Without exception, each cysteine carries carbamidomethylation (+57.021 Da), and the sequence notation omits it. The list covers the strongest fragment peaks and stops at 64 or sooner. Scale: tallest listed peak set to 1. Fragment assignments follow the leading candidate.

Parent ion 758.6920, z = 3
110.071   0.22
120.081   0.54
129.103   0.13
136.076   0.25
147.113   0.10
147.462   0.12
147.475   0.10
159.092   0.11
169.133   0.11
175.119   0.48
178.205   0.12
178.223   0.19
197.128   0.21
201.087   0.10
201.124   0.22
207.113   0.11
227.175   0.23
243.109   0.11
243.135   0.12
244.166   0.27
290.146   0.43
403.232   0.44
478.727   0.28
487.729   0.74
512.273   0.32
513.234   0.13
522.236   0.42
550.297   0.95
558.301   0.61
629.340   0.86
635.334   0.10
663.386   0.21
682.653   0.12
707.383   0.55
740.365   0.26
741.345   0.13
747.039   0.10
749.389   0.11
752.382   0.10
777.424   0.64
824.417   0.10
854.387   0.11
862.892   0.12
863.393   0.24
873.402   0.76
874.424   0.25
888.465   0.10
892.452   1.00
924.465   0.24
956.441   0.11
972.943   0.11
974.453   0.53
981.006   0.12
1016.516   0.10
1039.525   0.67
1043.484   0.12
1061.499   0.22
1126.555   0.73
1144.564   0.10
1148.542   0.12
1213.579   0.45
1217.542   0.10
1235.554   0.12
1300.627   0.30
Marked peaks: 120.081 is b2-NH3++ | 175.119 is y1 | 201.087 is int AE | 207.113 is b4-NH3++ | 290.146 is y2 | 403.232 is y3 | 478.727 is b9-H2O++ | 487.729 is b9++ | 522.236 is b10-H2O++ | 550.297 is y4 | 558.301 is b5 | 629.340 is b6 | 663.386 is y5 | 740.365 is b7-H2O | 741.345 is b7-NH3 | 777.424 is y6 | 854.387 is b16-NH3++ | 862.892 is b16++ | 863.393 is b16++ iso1 | 873.402 is b8 | 892.452 is y7 | 956.441 is b9-H2O | 974.453 is b9 | 1039.525 is y8 | 1043.484 is b10-H2O | 1061.499 is b10 | 1126.555 is y9 | 1213.579 is y10 | 1217.542 is b12-H2O | 1235.554 is b12 | 1300.627 is y11
Match: RVSSQAEDTSSSFDNLFIDR, 0.99
Mods: none | Calculated mass: 2273.0560 Da | Mass error: -0.8 ppm | Explained intensity: 70% | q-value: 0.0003 | Termini: one end was not made by the enzyme | Order taken from the database: R1-Q5, E7-D8

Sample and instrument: The sample: run type: standard; material: synthetic tryptic peptide pool. Spectra were acquired by HCD fragmentation; the instrument was Orbitrap Fusion ETD. Source: synthetic peptides.